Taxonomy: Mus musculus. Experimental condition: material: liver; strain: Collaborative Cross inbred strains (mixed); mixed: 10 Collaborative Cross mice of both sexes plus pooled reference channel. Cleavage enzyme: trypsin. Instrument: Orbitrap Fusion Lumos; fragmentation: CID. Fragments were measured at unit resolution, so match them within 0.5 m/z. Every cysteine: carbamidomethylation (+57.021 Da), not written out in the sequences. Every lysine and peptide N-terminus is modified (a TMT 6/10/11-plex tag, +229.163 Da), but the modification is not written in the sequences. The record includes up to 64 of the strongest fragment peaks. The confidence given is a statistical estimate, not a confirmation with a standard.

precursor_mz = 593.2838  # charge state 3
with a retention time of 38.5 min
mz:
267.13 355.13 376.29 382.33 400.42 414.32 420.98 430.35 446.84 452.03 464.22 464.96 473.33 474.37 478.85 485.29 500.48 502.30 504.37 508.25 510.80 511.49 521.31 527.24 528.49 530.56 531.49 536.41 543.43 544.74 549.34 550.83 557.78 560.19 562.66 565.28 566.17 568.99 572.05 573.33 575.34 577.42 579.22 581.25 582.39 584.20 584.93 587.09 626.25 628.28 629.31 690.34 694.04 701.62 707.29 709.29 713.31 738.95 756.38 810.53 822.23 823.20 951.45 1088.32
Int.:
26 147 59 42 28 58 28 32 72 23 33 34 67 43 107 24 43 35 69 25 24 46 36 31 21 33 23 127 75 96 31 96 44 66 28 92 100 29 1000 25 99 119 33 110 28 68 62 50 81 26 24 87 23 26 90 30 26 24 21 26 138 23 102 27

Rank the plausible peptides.
#1 ISIM[Oxidation]HEDWCWR - almost certain

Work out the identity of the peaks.
414.32 [b5++]; 430.35 [b2]; 478.85 [b6++]; 521.31 [y3]; 536.41 [b7++]; 543.43 [b3]; 544.74 [y7++]; 690.34 [b4]; 707.29 [y4]; 822.23 [y5]; 823.20 [y5 isotope]; 951.45 [y6]; 1088.32 [y7]

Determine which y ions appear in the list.
y3, y4, y5, y6 and y7.